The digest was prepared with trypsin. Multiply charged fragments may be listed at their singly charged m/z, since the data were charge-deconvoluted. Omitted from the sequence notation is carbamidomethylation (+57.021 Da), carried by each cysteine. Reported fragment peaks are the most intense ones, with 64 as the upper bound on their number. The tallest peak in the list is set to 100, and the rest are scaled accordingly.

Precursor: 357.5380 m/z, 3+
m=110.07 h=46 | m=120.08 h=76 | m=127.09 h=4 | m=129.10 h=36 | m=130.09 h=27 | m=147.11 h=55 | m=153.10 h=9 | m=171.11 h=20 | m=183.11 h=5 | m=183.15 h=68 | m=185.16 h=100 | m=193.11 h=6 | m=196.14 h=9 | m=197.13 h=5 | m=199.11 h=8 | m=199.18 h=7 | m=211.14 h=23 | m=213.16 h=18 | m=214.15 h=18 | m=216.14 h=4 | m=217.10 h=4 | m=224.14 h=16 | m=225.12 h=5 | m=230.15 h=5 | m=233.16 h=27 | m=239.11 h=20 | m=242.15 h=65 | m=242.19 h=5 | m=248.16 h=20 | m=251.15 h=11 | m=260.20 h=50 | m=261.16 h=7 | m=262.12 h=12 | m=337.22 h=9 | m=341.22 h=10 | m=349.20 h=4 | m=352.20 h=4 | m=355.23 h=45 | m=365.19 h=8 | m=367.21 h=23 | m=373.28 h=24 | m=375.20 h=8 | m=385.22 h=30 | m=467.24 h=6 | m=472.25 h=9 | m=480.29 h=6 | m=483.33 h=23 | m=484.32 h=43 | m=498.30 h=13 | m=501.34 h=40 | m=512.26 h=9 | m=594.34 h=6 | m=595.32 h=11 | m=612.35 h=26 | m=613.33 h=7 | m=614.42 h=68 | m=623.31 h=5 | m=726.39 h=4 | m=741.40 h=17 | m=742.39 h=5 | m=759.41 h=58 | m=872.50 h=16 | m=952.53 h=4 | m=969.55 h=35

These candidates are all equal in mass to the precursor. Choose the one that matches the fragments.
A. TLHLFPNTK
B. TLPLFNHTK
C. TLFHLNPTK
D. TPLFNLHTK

Candidate D, TPLFNLHTK. The matched b and y ions number 5 for A, 6 for B, 5 for C and 10 for D.

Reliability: secure
Peak assignments: 110.07 = imm H, 120.08 = imm F, 129.10 = y(1)-H2O, 130.09 = y(1)-NH3, 147.11 = y(1), 171.11 = a(2), 193.11 = y(3) 2+, 199.11 = b(2), 230.15 = y(2)-H2O, 248.16 = y(2), 352.20 = int(LHT), 365.19 = int(NLH), 367.21 = y(3)-H2O, 375.20 = int(LFN), 385.22 = y(3), 472.25 = int(PLFN), 480.29 = y(4)-H2O, 498.30 = y(4), 512.26 = int(FNLH), 594.34 = y(5)-H2O, 595.32 = y(5)-NH3, 612.35 = y(5), 741.40 = y(6)-H2O, 742.39 = y(6)-NH3, 759.41 = y(6), 872.50 = y(7), 952.53 = y(8)-NH3, 969.55 = y(8)